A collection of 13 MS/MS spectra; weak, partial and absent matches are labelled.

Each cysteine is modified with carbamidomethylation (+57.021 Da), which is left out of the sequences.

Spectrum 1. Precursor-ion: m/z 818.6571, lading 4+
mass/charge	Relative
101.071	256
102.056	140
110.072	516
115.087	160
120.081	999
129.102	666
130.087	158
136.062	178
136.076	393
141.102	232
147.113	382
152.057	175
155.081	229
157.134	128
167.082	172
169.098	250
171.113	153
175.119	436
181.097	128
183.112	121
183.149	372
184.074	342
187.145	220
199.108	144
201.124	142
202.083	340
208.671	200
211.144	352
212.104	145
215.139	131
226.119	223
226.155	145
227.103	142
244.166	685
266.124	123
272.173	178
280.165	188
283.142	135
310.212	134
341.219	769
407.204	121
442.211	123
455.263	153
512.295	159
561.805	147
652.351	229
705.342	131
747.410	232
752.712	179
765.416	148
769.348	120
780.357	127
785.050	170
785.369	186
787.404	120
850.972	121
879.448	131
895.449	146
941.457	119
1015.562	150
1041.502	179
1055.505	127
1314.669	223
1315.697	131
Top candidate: SNPGFAS(ph)PLLSGTATPLHQPSPGQTPAHTPPK selected as M+1, probability 35% / SNPGFASPLLSGTAT(ph)PLHQPSPGQTPAHTPPK selected as M+1, probability 10% / other, probability 55%
Measured neutral mass: 3270.599 Da (M+1 peak)
Fragment annotation (best match): immonium Q = 101.071, immonium H = 110.072, immonium F = 120.081, y_1-18 = 129.102, y_1-17 = 130.087, y_1 = 147.113, y_3^2+ = 171.113, b_2-18 = 184.074, b_2 = 202.083, y_2-18 = 226.155, y_2 = 244.166, internal-PGQ = 283.142, y_3 = 341.219, internal-TPAH = 407.204, y_7 = 747.410

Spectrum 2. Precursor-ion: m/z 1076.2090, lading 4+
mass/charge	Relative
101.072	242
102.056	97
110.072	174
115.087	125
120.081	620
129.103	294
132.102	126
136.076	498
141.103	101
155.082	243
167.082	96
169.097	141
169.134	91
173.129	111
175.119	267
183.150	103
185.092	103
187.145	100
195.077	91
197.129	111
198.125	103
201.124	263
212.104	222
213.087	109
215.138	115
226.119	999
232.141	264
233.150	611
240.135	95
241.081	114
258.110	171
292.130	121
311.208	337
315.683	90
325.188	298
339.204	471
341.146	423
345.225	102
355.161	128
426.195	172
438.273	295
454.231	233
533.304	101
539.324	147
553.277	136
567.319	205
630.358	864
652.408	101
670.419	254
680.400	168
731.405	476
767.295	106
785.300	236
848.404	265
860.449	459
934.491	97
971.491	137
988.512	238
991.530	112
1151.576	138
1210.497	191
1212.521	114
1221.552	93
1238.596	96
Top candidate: SAASHVSHAPS(ph)VSDTDDTGHEAETSFQETSYQETPSTLGR selected as M+2, probability 25% / SAASHVSHAPSVS(ph)DTDDTGHEAETSFQETSYQETPSTLGR selected as M+2, probability 15% / SAASHVSHAPSVSDT(ph)DDTGHEAETSFQETSYQETPSTLGR selected as M+2, probability 10% / SAASHVSHAPSVSDTDDTGHEAETS(ph)FQETSYQETPSTLGR selected as M+2, probability 10% / other, probability 40%
Measured neutral mass: 4300.807 Da (M+2 peak)
Fragment annotation (best match): immonium Q = 101.072, immonium E = 102.056, immonium H = 110.072, immonium F = 120.081, immonium Y = 136.076, y_1 = 175.119, b_3-18 = 212.104, y_2 = 232.141, y_6^2+ = 315.683, y_3 = 345.225, y_5 = 533.304, b_6 = 553.277, y_6 = 630.358, y_7 = 731.405, b_9 = 848.404, y_8 = 860.449, y_9-17 = 971.491, y_9 = 988.512, y_10 = 1151.576, y_11 = 1238.596

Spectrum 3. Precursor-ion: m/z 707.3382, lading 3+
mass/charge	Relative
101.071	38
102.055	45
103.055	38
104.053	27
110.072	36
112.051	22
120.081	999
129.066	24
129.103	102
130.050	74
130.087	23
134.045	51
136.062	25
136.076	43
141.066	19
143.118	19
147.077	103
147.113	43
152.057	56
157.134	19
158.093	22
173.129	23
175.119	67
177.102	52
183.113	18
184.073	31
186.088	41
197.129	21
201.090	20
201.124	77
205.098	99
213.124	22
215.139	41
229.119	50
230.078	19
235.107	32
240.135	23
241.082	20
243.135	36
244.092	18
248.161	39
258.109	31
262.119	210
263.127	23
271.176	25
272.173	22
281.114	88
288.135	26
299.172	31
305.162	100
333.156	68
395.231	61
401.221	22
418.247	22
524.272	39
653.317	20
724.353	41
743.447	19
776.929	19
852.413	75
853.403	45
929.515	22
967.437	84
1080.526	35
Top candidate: LTIGS(ph)RFGGALDGAAEEFTK, probability 90% / LT(ph)IGSRFGGALDGAAEEFTK, probability 10%
Theoretical neutral mass: 2118.9987 Da; Precursor mass error: -2.8 ppm; Protein's organism: Neurospora crassa; Measured neutral mass: 2118.993 Da
Fragment annotation (best match): internal-GA-28 = 101.071, immonium E = 102.055, immonium F = 120.081, internal-GA = 129.066, y_1-18 = 129.103, y_1-17 = 130.087, y_1 = 147.113, internal-FG-28 = 177.102, internal-GGA = 186.088, b_2-18 = 197.129, internal-LD-28 = 201.124, internal-FG = 205.098, b_2 = 215.139, internal-LD = 229.119, internal-DGA = 244.092, y_2 = 248.161, internal-FGG = 262.119, internal-GGAL = 299.172, internal-FGGA = 333.156, y_3 = 395.231, y_4 = 524.272, y_5 = 653.317, y_6 = 724.353, y_8 = 852.413, y_9 = 967.437, y_10 = 1080.526

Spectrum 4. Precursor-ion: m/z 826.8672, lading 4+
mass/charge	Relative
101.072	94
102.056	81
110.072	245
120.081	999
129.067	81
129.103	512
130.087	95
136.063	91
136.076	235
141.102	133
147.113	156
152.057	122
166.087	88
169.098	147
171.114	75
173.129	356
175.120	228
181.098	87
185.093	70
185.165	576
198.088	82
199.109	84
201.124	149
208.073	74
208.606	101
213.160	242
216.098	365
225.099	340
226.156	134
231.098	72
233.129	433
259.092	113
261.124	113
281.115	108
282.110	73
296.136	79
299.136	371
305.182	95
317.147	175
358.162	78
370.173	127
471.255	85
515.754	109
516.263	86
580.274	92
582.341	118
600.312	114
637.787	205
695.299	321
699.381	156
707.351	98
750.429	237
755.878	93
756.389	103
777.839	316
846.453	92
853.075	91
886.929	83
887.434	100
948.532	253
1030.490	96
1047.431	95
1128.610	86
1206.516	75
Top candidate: no peptide assigned
Measured neutral mass: 3303.440 Da

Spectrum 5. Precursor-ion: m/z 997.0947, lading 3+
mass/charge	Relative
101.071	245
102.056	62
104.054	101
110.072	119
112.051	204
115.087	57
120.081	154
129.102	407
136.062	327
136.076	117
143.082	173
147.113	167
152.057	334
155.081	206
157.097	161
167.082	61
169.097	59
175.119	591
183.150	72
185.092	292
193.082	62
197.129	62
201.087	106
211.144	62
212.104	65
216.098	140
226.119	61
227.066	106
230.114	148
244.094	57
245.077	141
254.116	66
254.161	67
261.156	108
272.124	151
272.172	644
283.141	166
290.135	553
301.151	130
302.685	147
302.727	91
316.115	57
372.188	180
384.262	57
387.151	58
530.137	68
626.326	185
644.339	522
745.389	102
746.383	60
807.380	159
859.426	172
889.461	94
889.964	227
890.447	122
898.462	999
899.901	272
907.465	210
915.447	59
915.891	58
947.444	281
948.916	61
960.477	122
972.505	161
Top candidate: ATQAMMSSSRPAATEEDGSDQIGLDS(ph)PR selected as M+1, probability 20% / ATQAMMS(ph)SSRPAATEEDGSDQIGLDSPR selected as M+1, probability 10% / ATQAMMSSSRPAATEEDGS(ph)DQIGLDSPR selected as M+1, probability 10% / ATQAMMSS(ph)SRPAATEEDGSDQIGLDSPR selected as M+1, probability 5% / other, probability 55%
Measured neutral mass: 2988.262 Da (M+1 peak)
Fragment annotation (best match): immonium Q = 101.071, immonium E = 102.056, immonium M = 104.054, b_2-18 = 155.081, y_1 = 175.119, y_2-18 = 254.161, y_2 = 272.172, b_3-18 = 283.141, b_3 = 301.151, b_4 = 372.188, y_6-98 = 626.326, y_8-18 = 947.444

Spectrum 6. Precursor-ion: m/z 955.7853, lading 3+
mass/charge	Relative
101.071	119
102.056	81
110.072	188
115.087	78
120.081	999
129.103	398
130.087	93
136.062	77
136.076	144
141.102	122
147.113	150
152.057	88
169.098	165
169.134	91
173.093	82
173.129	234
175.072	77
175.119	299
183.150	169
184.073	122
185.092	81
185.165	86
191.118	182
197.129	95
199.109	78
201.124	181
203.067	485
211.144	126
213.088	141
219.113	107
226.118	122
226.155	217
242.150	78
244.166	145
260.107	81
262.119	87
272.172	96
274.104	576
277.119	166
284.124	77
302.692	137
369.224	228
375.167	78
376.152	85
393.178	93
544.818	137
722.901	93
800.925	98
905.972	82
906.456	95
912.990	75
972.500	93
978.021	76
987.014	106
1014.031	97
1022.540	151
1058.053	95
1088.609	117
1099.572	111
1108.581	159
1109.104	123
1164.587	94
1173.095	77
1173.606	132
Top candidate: SDAFETAAMQLSS(ph)LQDVSYLTRPPR selected as M+2, probability 55% / SDAFETAAMQLS(ph)SLQDVSYLTRPPR selected as M+2, probability 40%
Protein's organism: Neurospora crassa; Measured neutral mass: 2864.334 Da (M+2 peak)
Fragment annotation (best match): immonium Q = 101.071, immonium E = 102.056, immonium F = 120.081, immonium Y = 136.076, internal-TA = 173.093, internal-LS-28 = 173.129, a_2 = 175.072, y_1 = 175.119, internal-AF-28 = 191.118, internal-LS = 201.124, b_2 = 203.067, internal-AF = 219.113, internal-QL = 242.150, internal-MQ = 260.107, y_2 = 272.172, b_3 = 274.104, internal-FE = 277.119, y_3 = 369.224, internal-TAAM = 375.167, y_9^2+ = 544.818, y_12^2+ = 722.901, y_14-98^2+ = 800.925, y_15^2+ = 906.456, y_17-98^2+ = 987.014, y_18-98^2+ = 1022.540, y_19-98^2+ = 1058.053, y_20-98^2+ = 1108.581, y_21-98^2+ = 1173.095, y_21-98^2+ M+1 = 1173.606

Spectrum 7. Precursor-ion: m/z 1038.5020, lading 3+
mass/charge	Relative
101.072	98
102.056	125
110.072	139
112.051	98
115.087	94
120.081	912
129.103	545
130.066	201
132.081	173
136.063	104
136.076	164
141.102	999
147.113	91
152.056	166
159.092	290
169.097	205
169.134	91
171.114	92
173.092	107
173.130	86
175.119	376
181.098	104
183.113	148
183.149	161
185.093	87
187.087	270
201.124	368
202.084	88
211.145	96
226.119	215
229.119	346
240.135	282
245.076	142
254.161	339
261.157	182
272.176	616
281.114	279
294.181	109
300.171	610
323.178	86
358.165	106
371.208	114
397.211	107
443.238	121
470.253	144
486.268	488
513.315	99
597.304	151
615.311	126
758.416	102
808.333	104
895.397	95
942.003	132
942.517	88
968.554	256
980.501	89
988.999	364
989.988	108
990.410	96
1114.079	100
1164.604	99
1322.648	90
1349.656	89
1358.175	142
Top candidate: LWANSDTSQESSAFRPSS(ph)LPLGTSPLQR selected as M+1, probability 40% / LWANSDTSQESSAFRPS(ph)SLPLGTSPLQR selected as M+1, probability 20% / LWANSDTSQESS(ph)AFRPSSLPLGTSPLQR selected as M+1, probability 15% / LWANSDTSQES(ph)SAFRPSSLPLGTSPLQR selected as M+1, probability 10%
Protein's organism: Neurospora crassa; Measured neutral mass: 3112.484 Da (M+1 peak)
Fragment annotation (best match): immonium Q = 101.072, immonium E = 102.056, immonium F = 120.081, immonium W = 159.092, y_1 = 175.119, a_2 = 272.176, b_2 = 300.171, b_3 = 371.208, y_4 = 513.315, y_7 = 758.416, y_18-98^2+ = 942.003, y_9 = 968.554, y_21-98^2+ = 1114.079, y_22-98^2+ = 1164.604, y_25-98^2+ = 1322.648, y_26-98^2+ = 1358.175

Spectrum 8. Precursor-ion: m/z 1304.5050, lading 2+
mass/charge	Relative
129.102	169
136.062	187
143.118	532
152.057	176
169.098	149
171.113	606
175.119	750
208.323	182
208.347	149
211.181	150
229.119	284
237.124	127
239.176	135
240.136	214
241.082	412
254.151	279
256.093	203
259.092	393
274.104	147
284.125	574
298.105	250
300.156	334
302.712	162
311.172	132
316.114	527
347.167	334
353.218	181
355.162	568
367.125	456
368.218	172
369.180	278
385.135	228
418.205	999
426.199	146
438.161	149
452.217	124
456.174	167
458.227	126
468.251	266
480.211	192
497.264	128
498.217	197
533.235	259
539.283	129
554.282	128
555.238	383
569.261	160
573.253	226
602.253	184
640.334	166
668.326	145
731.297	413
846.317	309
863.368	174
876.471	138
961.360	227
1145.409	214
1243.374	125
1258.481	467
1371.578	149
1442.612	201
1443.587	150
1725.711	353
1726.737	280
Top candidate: AVEEGSLPADALLS(ph)DDDES(ph)DAGDR selected as M+1, probability 99%
Theoretical neutral mass: 2605.9946 Da; Protein's organism: Neurospora crassa; Measured neutral mass: 2606.995 Da (M+1 peak)
Fragment annotation: a_2 = 143.118, b_2 = 171.113, y_1 = 175.119, internal-EGS-18 = 256.093, internal-EGS = 274.104, internal-PAD = 284.125, internal-EEG-18 = 298.105, b_3 = 300.156, internal-EEG = 316.114, y_3 = 347.167, internal-PADA = 355.162, y_4 = 418.205, y_5 = 533.235, b_6-18 = 555.238, b_6 = 573.253, y_6-98 = 602.253, b_7-18 = 668.326, y_7-98 = 731.297, y_8-98 = 846.317, y_11-98 = 1243.374

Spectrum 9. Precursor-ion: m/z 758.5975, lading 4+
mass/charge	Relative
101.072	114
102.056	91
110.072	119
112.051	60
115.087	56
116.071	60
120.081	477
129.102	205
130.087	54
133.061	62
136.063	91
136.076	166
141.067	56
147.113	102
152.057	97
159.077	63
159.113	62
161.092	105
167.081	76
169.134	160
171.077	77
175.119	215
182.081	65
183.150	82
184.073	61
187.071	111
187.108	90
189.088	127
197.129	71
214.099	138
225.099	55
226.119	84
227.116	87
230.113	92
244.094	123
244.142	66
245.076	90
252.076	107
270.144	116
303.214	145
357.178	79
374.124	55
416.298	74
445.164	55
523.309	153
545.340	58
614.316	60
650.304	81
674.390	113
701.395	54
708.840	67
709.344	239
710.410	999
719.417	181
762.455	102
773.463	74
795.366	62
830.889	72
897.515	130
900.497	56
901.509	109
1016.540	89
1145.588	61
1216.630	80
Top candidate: TSVSVGT(ph)PVADQFADEEAEDQVEELRK selected as M+2, probability 70% / TSVS(ph)VGTPVADQFADEEAEDQVEELRK selected as M+2, probability 25%
Protein's organism: Neurospora crassa; Measured neutral mass: 3030.361 Da (M+2 peak)
Fragment annotation (best match): immonium Q = 101.072, immonium E = 102.056, immonium F = 120.081, y_1-18 = 129.102, y_1-17 = 130.087, y_1 = 147.113, a_2 = 161.092, b_2-18 = 171.077, b_2 = 189.088, b_3-18 = 270.144, y_2 = 303.214, b_4-18 = 357.178, y_3 = 416.298, y_4 = 545.340, b_7-98 = 614.316, y_5 = 674.390, y_6 = 773.463, y_13^2+ = 795.366, y_14^2+ = 830.889, y_7 = 901.509, y_8 = 1016.540, y_9 = 1145.588, y_10 = 1216.630

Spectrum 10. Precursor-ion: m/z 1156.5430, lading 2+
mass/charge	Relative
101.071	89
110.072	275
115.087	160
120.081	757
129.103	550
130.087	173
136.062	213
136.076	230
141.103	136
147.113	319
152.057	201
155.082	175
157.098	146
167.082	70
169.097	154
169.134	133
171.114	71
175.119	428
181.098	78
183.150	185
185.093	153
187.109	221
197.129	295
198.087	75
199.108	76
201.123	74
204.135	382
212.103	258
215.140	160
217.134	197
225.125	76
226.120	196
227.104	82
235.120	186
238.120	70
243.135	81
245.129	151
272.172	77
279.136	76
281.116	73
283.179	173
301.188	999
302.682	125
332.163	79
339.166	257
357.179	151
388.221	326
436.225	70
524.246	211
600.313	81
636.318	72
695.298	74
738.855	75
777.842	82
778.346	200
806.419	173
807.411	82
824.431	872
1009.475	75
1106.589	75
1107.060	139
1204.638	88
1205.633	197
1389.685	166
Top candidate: ELNPFSSPHPTLS(ph)PPNQSPGK selected as M+1, probability 80% / ELNPFSSPHPT(ph)LSPPNQSPGK selected as M+1, probability 10%
Protein's organism: Neurospora crassa; Measured neutral mass: 2311.071 Da (M+1 peak)
Fragment annotation (best match): immonium Q = 101.071, immonium H = 110.072, immonium F = 120.081, y_1-18 = 129.103, y_1-17 = 130.087, y_1 = 147.113, internal-PG = 155.082, internal-SP-28 = 157.098, internal-SP-18 = 167.082, internal-PT-28 = 171.114, internal-PT-18 = 181.098, internal-SP = 185.093, y_2-17 = 187.109, internal-PT = 199.108, y_2 = 204.135, internal-NP = 212.103, a_2 = 215.140, internal-PF-28 = 217.134, b_2-18 = 225.125, internal-PH = 235.120, b_2 = 243.135, internal-PF = 245.129, y_3-18 = 283.179, y_3 = 301.188, internal-PFS = 332.163, b_3-18 = 339.166, b_3 = 357.179, y_4 = 388.221, b_4-18 = 436.225, internal-PPNQS = 524.246, y_8-18 = 806.419, y_8-17 = 807.411, y_8 = 824.431, b_9 = 1009.475, precursor-98^2+ = 1107.060, y_12-98 = 1204.638, y_12-98 M+1 = 1205.633, b_13-98 = 1389.685

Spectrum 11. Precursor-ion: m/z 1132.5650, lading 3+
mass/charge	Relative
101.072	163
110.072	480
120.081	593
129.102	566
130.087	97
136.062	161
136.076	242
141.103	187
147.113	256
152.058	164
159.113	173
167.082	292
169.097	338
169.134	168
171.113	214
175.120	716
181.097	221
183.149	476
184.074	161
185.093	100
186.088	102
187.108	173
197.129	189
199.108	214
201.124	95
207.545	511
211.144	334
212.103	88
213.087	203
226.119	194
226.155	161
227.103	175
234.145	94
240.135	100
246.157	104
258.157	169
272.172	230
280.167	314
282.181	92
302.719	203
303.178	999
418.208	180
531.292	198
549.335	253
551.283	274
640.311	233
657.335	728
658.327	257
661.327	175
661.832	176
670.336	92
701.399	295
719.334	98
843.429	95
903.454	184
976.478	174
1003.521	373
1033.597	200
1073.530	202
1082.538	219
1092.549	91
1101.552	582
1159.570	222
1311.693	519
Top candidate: RTPGFTETISS(ph)PTVISVETPLPTSDAVLDQR selected as M+1, probability 65% / RTPGFTETIS(ph)SPTVISVETPLPTSDAVLDQR selected as M+1, probability 10% / RTPGFTETISSPTVISVET(ph)PLPTSDAVLDQR selected as M+1, probability 5% / other, probability 20%
Measured neutral mass: 3394.673 Da (M+1 peak)
Fragment annotation (best match): immonium Q = 101.072, immonium F = 120.081, y_1 = 175.120, b_2 = 258.157, y_2 = 303.178, y_3 = 418.208, y_4 = 531.292, y_10^2+ = 551.283, y_6 = 701.399, b_13-18^2+ = 719.334, y_8 = 903.454, b_9 = 1003.521, b_10-17 = 1073.530, y_10 = 1101.552, b_11-98 = 1159.570, y_12 = 1311.693

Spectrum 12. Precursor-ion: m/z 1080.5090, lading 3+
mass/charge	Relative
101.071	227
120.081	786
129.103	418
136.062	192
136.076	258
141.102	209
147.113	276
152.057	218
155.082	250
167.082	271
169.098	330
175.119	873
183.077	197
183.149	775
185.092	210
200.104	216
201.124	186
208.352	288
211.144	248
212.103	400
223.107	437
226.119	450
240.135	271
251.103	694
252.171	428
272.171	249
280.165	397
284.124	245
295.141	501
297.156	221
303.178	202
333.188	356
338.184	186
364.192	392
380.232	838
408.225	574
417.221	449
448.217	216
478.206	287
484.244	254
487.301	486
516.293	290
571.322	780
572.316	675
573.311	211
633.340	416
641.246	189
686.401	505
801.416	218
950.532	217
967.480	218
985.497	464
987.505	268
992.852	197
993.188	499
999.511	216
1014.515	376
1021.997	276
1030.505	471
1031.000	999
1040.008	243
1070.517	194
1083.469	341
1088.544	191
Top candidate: KSQGFNQS(ph)PNPLSADLTTNQDLDGIVNQR selected as M+2, probability 60% / KS(ph)QGFNQSPNPLSADLTTNQDLDGIVNQR selected as M+2, probability 15% / KS(ph)QGFNQSPNPLSADLTTN(deam)QDLDGIVNQR selected as M+1, probability 5% / other, probability 20%
Measured neutral mass: 3238.505 Da (M+2 peak)
Fragment annotation (best match): immonium Q = 101.071, immonium F = 120.081, y_1 = 175.119, y_2 = 303.178, y_3 = 417.221, y_4 = 516.293, y_6 = 686.401, y_7 = 801.416, b_10-98 = 1070.517

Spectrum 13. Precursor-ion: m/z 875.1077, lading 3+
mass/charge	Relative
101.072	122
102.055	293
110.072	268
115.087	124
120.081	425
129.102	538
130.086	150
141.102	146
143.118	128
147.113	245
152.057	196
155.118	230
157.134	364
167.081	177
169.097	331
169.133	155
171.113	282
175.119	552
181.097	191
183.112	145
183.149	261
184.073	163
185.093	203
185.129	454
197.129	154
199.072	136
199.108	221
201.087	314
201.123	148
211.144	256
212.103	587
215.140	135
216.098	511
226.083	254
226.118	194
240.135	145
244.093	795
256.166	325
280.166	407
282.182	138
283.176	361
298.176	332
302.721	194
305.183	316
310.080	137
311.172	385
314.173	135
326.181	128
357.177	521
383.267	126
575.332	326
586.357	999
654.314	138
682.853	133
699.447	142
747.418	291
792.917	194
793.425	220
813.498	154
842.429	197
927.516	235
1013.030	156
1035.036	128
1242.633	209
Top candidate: AGT(ph)VPSRFPAGAGVNSM(ox)LNIPALSAK selected as M+1, probability 85% / other, probability 15%
Theoretical neutral mass: 2621.3037 Da; Protein's organism: Neurospora crassa; Measured neutral mass: 2622.301 Da (M+1 peak)
Fragment annotation: a_2 = 101.072, immonium F = 120.081, y_1-18 = 129.102, y_1-17 = 130.086, y_1 = 147.113, y_2-17 = 201.123, b_3-98 = 212.103, internal-PAG = 226.118, internal-IPA = 282.182, y_3 = 305.183, b_3 = 310.080, b_4-98 = 311.172, b_7-98^2+ = 326.181, y_6 = 586.357, b_15-98^2+ = 682.853, y_7 = 699.447

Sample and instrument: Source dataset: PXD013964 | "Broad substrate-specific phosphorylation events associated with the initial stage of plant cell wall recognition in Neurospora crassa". The sample material stems from Neurospora crassa. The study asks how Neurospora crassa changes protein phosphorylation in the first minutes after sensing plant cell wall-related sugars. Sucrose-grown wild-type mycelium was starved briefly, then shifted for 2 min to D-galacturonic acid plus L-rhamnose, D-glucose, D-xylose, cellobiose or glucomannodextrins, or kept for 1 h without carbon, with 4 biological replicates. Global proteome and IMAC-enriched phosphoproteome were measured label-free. Digestion enzyme: trypsin. Acquisition instrument: Q Exactive.